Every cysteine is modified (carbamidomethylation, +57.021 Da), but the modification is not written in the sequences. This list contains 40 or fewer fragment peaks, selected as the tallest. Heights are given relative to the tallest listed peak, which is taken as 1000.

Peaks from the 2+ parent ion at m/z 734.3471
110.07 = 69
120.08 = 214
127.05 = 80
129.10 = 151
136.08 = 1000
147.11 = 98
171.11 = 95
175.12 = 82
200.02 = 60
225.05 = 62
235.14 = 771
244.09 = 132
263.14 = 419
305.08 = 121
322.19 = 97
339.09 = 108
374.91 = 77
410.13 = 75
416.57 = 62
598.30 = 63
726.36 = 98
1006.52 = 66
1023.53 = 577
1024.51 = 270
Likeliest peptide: GDASNPTVQFEFR - 99%
Mods: none | Formula: C64H94N18O22 | Matched intensity: 26% | Cleavages seen: 6 of 12 | Protein's organism: Sordaria macrospora | Measured neutral mass: 1466.680 Da | Residues whose order the peaks leave open: G1-A3, S4-N5, P6-V8, F10-E11
Labelled peaks: 120.08 -> immonium F, 175.12 -> y1+, 244.09 -> b3+, 322.19 -> y2+, 598.30 -> y4+, 726.36 -> y5+, 1023.53 -> y8+

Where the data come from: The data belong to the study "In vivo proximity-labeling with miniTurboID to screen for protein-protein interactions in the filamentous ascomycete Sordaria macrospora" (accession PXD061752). Biological source: Sordaria macrospora. Sample details: material: mycelium, biotin affinity-enriched proteins; medium: Biomalt maize medium. The enzyme used for digestion was trypsin. Note that the instrument was Q Exactive HF. Fragments with a clear isotope pattern were recalculated as singly charged ions.